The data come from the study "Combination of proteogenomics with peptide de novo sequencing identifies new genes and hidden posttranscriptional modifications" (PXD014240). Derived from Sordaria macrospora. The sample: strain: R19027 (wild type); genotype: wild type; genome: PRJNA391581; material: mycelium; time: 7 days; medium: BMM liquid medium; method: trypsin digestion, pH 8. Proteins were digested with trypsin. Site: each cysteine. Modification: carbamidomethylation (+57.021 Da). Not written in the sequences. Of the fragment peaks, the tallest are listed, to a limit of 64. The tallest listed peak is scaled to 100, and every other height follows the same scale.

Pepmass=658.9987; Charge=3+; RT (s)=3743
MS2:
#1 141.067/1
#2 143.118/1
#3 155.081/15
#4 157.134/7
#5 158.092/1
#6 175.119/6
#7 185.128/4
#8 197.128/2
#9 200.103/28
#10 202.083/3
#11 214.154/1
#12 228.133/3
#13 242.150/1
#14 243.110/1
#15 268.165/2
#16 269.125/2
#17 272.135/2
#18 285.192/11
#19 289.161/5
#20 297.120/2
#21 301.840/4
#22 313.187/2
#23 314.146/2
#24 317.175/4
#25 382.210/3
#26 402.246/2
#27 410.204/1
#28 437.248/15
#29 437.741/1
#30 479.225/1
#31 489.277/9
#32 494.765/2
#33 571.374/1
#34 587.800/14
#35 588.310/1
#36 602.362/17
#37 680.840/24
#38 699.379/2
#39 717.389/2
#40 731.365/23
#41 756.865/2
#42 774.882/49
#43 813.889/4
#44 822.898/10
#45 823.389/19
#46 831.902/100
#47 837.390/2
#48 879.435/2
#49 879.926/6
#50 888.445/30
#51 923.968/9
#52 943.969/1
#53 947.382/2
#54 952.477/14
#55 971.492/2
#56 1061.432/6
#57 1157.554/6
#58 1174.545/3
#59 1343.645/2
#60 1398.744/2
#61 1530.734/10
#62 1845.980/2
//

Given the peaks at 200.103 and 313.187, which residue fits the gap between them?
Gap 113.084: leucine or isoleucine (L/I), residue mass 113.084.

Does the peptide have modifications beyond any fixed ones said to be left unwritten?
Modifications to report: none.

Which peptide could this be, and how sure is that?
AGALNSTWWDRDLSIGGR (near certain, 99%)

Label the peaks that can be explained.
mz,ion
157.134,internal-AL-CO
158.092,y1-NH3
175.119,y1
185.128,internal-AL
200.103,b3
202.083,internal-NS
228.133,internal-LN
242.150,internal-GAL
272.135,y3-NH3
285.192,a4
289.161,y3
313.187,b4
402.246,y4
410.204,b5-NH3
437.248,y8++
489.277,y5
494.765,y9++
587.800,y10++
602.362,y6
680.840,y11++
699.379,y7-H2O
717.389,y7
731.365,y12++
774.882,y13++
822.898,y14-H2O++
823.389,y14-NH3++
831.902,y14++
879.435,y15-H2O++
879.926,y15-NH3++
888.445,y15++
923.968,y16++
943.969,y17-NH3++
952.477,y17++
971.492,y9-NH3
1343.645,y11-NH3
1530.734,y13-H2O

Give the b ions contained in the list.
b3 and b4.

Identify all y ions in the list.
y1, y3, y4, y5, y6, y7, y8, y9, y10, y11, y12, y13, y14, y15, y16 and y17.